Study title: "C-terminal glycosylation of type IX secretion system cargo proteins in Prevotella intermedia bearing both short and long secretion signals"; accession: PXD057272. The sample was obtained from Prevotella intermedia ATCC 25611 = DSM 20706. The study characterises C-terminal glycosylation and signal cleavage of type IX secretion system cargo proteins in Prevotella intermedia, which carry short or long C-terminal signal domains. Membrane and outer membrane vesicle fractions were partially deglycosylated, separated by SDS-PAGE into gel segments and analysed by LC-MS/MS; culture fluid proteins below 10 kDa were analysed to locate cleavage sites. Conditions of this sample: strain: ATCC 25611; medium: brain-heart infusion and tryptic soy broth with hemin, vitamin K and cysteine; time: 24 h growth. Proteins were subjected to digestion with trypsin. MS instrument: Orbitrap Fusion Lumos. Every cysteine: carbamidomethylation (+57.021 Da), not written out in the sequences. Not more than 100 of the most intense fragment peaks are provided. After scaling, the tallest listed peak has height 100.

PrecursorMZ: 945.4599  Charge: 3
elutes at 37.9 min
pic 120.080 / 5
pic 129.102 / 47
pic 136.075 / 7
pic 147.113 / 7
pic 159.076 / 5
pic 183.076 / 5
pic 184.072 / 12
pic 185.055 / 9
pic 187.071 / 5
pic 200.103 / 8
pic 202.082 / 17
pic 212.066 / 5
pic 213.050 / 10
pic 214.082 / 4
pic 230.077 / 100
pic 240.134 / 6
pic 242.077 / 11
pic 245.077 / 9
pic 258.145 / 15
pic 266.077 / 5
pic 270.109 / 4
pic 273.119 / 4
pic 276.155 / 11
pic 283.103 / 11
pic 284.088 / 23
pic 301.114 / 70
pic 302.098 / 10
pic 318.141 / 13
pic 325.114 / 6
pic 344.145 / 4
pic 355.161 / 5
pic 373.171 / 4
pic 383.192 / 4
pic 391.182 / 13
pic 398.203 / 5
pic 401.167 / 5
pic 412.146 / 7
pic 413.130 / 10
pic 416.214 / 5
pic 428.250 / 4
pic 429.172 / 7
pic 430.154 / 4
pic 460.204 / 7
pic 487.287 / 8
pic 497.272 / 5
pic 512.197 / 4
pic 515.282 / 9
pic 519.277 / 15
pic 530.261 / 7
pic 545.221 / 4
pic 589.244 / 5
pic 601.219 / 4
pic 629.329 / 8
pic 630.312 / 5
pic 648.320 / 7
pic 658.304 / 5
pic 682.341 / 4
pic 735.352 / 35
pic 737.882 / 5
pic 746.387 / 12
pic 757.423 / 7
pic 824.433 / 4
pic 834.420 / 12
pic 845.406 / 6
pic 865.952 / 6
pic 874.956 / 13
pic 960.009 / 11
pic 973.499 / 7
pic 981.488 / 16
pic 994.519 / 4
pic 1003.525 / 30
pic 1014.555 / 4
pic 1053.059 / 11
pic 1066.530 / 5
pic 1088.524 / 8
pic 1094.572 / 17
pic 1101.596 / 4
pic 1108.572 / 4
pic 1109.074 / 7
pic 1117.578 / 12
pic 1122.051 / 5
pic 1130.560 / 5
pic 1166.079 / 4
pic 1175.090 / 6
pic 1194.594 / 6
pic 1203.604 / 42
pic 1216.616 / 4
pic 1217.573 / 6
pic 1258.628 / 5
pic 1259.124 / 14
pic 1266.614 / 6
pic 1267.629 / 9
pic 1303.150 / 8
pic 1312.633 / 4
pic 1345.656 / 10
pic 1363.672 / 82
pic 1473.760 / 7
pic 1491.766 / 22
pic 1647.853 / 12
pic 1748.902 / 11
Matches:
  NDAQGDEVSGITGVKPGDIFVSEKDEK, probability 99%
PTMs: none; Calculated mass: 2833.3618 Da; Precursor mass error: -1.4 ppm; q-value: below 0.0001; Order not fixed by the main ion series: N1-D2, G10-I11, G13-V14, G17-D18
Ions assigned:
147.113: y1 +K
276.155: y2 +E
391.182: y3 +D
519.277: y4 +K
648.320: y5 +E
735.352: y6 +S
834.420: y7 +V
981.488: y8 +F
1094.572: y9 +I
1266.614: y11 +GD
1363.672: y12 +P
682.341: y12++
1491.766: y13 +K
746.387: y13++
1647.853: y15 +GV
824.433: y15++
1748.902: y16 +T
874.956: y16++
960.009: y18++ +GI
1003.525: y19++ +S
1053.059: y20++ +V
1117.578: y21++ +E
1175.090: y22++ +D
1203.604: y23++ +G
1267.629: y24++ +Q
1303.150: y25++ +A
230.077: b2 +ND
301.114: b3 +A
429.172: b4 +Q
601.219: b6 +GD
129.102: y1-H2O
258.145: y2-H2O
373.171: y3-H2O
630.312: y5-H2O
1345.656: y12-H2O
1473.760: y13-H2O
865.952: y16-H2O++
994.519: y19-H2O++
1108.572: y21-H2O++
1109.074: y21-NH3++
1166.079: y22-H2O++
1194.594: y23-H2O++
1258.628: y24-H2O++
1259.124: y24-NH3++
212.066: b2-H2O
213.050: b2-NH3
283.103: b3-H2O
284.088: b3-NH3
412.146: b4-NH3
202.082: a2
273.119: a3
159.076: int TG
187.071: int DA
200.103: int AQ
245.077: int DE
270.109: int PGD
302.098: int GDE
344.145: int DEV
383.192: int PGDI
398.203: int KPGD
401.167: int GDEV
430.154: int QGDE
460.204: int SEKD
530.261: int PGDIF
629.329: int PGDIFV
120.080: immonium F